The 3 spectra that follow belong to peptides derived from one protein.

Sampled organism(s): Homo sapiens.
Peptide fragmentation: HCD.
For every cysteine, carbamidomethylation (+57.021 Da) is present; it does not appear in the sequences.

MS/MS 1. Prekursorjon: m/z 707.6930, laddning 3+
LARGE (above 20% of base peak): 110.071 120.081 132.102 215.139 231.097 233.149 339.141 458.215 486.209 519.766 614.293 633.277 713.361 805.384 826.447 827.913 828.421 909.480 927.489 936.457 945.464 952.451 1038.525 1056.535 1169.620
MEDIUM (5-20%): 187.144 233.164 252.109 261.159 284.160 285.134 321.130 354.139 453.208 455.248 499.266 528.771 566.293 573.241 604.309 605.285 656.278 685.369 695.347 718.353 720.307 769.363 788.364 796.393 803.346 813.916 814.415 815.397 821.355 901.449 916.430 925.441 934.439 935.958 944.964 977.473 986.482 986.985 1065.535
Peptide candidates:
  FLTHDVLTELFSNHFSTL (prob. 99%)
Annotation: 1056.535: b9; 120.081: imm(F); 713.361: b6; 952.451: y8; 826.447: b7; 132.102: y1; 233.149: y2; 805.384: y7; 1038.525: b9-H2O; 486.209: internal FSNH; 909.480: b8-H2O; 614.293: b5; 1169.620: b10; 110.071: imm(H); 927.489: b8; 828.421: b14^2+ 13C; 215.139: y2-H2O; 339.141: internal SNH; 936.457: b16-NH3^2+; 827.913: b14^2+; 519.766: b9-H2O^2+; 231.097: internal TE; 945.464: b16^2+ 13C; 1065.535: y9; 604.309: y5; 935.958: b16-H2O^2+; 718.353: y6; 944.964: b16^2+; 285.134: internal HF; 986.985: b17-H2O^2+ 13C; 261.159: b2; 528.771: b9^2+; 354.139: internal THD; 685.369: a6; 233.164: a2; 901.449: b15^2+; 695.347: b6-H2O; 934.439: y8-H2O; 455.248: b8-H2O^2+; 252.109: internal NH; 986.482: b17-H2O^2+; 499.266: b4; 321.130: internal SNH-H2O; 453.208: internal THDV; 788.364: y7-NH3

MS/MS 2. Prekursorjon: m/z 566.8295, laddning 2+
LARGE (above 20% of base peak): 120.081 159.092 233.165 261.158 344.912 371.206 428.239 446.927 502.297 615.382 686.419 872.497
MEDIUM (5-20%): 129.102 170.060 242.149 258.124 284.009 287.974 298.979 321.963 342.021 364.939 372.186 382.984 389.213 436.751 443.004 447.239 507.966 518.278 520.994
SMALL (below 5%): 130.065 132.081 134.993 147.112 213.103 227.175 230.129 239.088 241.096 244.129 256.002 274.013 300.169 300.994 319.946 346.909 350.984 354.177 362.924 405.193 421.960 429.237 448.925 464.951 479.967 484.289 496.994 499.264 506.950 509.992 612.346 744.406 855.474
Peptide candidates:
  FIWAILQNK (prob. 99%)
Annotation: 233.165: a2; 872.497: b7; 686.419: y6; 120.081: imm(F); 159.092: imm(W); 502.297: y4; 261.158: b2; 615.382: y5; 428.239: y7-NH3^2+; 371.206: internal IWA; 258.124: internal WA; 389.213: y3; 372.186: y3-NH3; 518.278: b4; 447.239: b3; 242.149: internal LQ; 436.751: y7^2+; 129.102: y1-H2O; 855.474: b7-NH3; 484.289: y4-H2O; 230.129: internal WA-CO; 300.169: internal IW; 244.129: y2-NH3; 147.112: y1; 227.175: internal IL

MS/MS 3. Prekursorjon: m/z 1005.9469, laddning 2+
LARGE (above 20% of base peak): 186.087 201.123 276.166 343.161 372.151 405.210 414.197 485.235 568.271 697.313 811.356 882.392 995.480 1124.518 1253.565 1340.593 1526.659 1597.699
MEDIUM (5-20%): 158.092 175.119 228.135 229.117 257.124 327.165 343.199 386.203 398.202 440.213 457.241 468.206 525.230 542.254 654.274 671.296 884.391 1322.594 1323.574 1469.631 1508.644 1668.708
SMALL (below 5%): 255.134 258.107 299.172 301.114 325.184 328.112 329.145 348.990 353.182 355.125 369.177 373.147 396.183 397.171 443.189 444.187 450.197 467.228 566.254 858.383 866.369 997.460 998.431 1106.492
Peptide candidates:
  DINAAGESEELANEYETR (prob. 99%)
Annotation: 1526.659: y13; 882.392: y7; 1340.593: y11; 414.197: b4; 343.161: b3; 811.356: y6; 1124.518: y9; 995.480: y8; 568.271: y4; 1597.699: y14; 201.123: a2; 276.166: y2; 1253.565: y10; 697.313: y5; 485.235: b5; 186.087: internal NA; 405.210: y3; 229.117: b2; 1469.631: y12; 654.274: b7-NH3; 257.124: internal NAA; 671.296: b7; 1508.644: y13-H2O; 175.119: y1; 542.254: b6; 158.092: y1-NH3; 228.135: internal IN; 468.206: b5-NH3; 386.203: a4; 525.230: b6-NH3; 1323.574: y11-NH3; 457.241: a5; 1322.594: y11-H2O; 258.107: internal AGE; 467.228: b5-H2O; 396.183: b4-H2O; 397.171: b4-NH3; 329.145: internal AAGE; 299.172: internal INA

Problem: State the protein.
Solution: Transient receptor potential cation channel subfamily M member 8 (TRPM8, Q7Z2W7).

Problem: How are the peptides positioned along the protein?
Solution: FLTHDVLTELFSNHFSTL (487-504), FIWAILQNK (565-573), DINAAGESEELANEYETR (607-624).

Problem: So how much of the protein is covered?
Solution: 45 out of 1104 residues (4%).